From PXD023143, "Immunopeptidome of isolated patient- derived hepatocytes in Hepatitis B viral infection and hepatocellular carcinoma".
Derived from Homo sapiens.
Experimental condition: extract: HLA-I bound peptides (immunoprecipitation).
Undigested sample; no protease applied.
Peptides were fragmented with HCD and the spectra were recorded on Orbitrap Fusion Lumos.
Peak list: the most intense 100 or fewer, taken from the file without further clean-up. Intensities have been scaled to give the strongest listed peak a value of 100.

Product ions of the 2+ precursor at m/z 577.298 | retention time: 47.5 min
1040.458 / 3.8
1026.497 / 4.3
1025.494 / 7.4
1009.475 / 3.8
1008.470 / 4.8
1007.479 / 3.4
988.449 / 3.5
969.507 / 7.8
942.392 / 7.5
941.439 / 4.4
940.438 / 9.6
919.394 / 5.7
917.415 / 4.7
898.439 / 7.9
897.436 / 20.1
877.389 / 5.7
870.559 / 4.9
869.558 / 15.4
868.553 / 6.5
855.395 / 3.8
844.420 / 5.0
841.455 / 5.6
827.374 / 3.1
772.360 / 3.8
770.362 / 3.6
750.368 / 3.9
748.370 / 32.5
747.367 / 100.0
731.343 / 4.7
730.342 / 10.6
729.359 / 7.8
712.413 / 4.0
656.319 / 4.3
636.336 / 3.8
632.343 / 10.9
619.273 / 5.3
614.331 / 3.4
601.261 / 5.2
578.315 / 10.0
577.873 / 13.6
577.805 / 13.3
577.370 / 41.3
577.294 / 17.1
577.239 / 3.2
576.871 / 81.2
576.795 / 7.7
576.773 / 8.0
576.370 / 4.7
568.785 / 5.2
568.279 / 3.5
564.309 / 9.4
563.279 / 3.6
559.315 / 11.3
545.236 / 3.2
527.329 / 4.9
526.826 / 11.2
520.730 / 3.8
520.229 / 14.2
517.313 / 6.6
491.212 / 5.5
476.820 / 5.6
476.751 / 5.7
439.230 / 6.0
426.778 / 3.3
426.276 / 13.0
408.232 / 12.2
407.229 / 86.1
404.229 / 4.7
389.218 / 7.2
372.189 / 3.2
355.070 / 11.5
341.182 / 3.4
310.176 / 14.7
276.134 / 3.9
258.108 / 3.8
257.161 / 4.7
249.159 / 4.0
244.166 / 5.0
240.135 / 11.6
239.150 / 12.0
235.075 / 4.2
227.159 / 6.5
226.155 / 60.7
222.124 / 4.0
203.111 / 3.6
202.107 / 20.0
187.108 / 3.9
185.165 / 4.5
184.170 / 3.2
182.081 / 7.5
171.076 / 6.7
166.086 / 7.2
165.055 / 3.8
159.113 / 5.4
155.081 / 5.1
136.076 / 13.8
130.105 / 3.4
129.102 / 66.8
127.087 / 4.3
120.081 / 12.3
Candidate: KQFLDDPKY, probability 99%
Bonds covered: 8 of 8
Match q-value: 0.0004
Protein: Allograft inflammatory factor 1 (AIF1, P55008)
Protein's organism: Homo sapiens
Residues the ladder does not order: none
Peak annotations:
- 182.081: y1
- 310.176: y2
- 407.229: y3
- 750.368: y6
- 897.436: y7
- 1025.494: y8
- 257.161: b2
- 404.229: b3
- 517.313: b4
- 632.343: b5
- 747.367: b6
- 844.420: b7
- 389.218: y3-H2O
- 619.273: y5-H2O
- 1007.479: y8-H2O
- 1008.470: y8-NH3
- 239.150: b2-H2O
- 240.135: b2-NH3
- 614.331: b5-H2O
- 729.359: b6-H2O
- 730.342: b6-NH3
- 568.785: parent-NH3(2+)
- 577.294: parent(2+)
- 226.155: internal-PK
- 276.134: internal-QF
- 341.182: internal-DPK
- 491.212: internal-FLDD
- 120.081: immonium F
- 136.076: immonium Y
- 227.159: internal-PK iso1
- 408.232: y3 iso1
- 731.343: b6-NH3 iso1
- 748.370: b6 iso1
- 898.439: y7 iso1
- 1009.475: y8-NH3 iso1
- 1026.497: y8 iso1